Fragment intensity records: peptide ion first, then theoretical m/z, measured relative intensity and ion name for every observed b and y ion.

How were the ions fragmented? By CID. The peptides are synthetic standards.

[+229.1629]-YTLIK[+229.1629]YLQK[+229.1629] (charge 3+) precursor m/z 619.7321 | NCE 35
376.276 72 y1
393.234 23 b1
494.281 18 b2
504.334 51 y2
539.357 85 b5²⁺
569.373 38 y5²⁺
607.365 44 b3
625.915 12 y6²⁺
677.431 81 b7²⁺
682.458 34 y7²⁺
720.449 27 b4
732.981 100 y8²⁺
741.460 65 b8²⁺
780.482 48 y4
1077.707 3 b5
1137.740 5 y5
1240.771 2 b6
1250.824 1 y6
1353.855 3 b7

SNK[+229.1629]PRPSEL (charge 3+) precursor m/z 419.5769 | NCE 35
132.102 4 y1
202.082 6 b2
280.174 23 b3²⁺
349.695 11 y6²⁺
406.751 15 b5²⁺
445.229 4 y4
498.793 5 b7²⁺
528.324 10 y7²⁺
559.340 5 b3
563.314 100 b8²⁺
698.383 12 y6

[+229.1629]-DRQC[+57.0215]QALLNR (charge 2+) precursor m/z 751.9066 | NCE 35
289.162 2 y2
345.197 14 b1
402.246 2 y3
459.227 10 b5²⁺
494.745 6 b6²⁺
501.298 8 b2
501.761 2 y8²⁺
515.330 6 y4
551.287 10 b7²⁺
579.812 100 y9²⁺
586.367 6 y5
607.829 10 b8²⁺
629.357 8 b3
664.851 20 b9²⁺
714.426 20 y6
874.456 6 y7
917.446 4 b5
988.483 4 b6
1002.515 12 y8
1101.567 8 b7
1158.616 6 y9
1214.651 8 b8
1328.694 22 b9

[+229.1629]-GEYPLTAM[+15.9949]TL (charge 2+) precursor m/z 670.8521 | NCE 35
233.150 21 y2
380.185 31 y3
416.234 14 b2
451.222 21 y4
552.270 55 y5
579.298 100 b3
762.407 79 y7
789.434 86 b5
890.482 59 b6
925.470 7 y8
961.519 79 b7
1108.555 55 b8

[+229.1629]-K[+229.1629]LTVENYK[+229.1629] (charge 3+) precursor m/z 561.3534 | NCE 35
294.218 12 b1²⁺
350.760 23 b2²⁺
376.276 41 y1
401.284 83 b3²⁺
441.250 1 y5²⁺
450.818 48 b4²⁺
491.774 4 y6²⁺
515.339 93 b5²⁺
539.339 100 y2
548.316 24 y7²⁺
572.361 49 b6²⁺
587.428 7 b1
653.382 57 y3
653.892 29 b7²⁺
700.512 5 b2
782.425 33 y4
801.560 4 b3
881.493 21 y5
900.628 4 b4
982.541 7 y6
1029.671 4 b5
1095.625 4 y7
1143.714 2 b6

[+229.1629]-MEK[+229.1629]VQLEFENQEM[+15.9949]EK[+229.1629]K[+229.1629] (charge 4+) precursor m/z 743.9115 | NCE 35
473.793 25 b4²⁺
537.823 38 b5²⁺
594.365 12 b6²⁺
658.886 38 b7²⁺
732.420 12 b8²⁺
796.942 25 b9²⁺
828.937 25 y9²⁺
893.458 25 y10²⁺
917.992 100 b11²⁺
950.000 12 y11²⁺
982.514 25 b12²⁺

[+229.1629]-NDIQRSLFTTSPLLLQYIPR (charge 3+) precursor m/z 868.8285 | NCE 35
272.172 6 y2
344.213 4 b1
385.256 3 y3
428.746 8 b5²⁺
459.240 36 b2
472.262 3 b6²⁺
508.319 1 y8²⁺
528.804 7 b7²⁺
548.319 11 y4
556.845 6 y9²⁺
572.324 6 b3
600.361 2 y10²⁺
602.338 14 b8²⁺
650.885 1 y11²⁺
652.862 8 b9²⁺
676.378 16 y5
700.383 12 b4
701.409 13 y12²⁺
703.385 12 b10²⁺
746.901 28 b11²⁺
789.462 24 y6
795.428 9 b12²⁺
831.485 16 y14²⁺
851.970 31 b13²⁺
856.484 8 b5
902.546 16 y7
908.512 44 b14²⁺
943.516 3 b6
953.051 3 y16²⁺
965.054 25 b15²⁺
1015.630 9 y8
1017.081 9 y17²⁺
1029.083 35 b16²⁺
1056.600 3 b7
1073.623 100 y18²⁺
1110.615 27 b17²⁺
1112.683 59 y9
1131.136 8 y19²⁺
1167.157 26 b18²⁺
1199.715 19 y10
1203.668 5 b8
1215.683 11 b19²⁺
1300.762 12 y11
1304.716 2 b9
1401.810 11 y12
1405.764 2 b10
1492.796 7 b11
1548.878 6 y13
1661.963 3 y14
1702.932 1 b13
1748.995 4 y15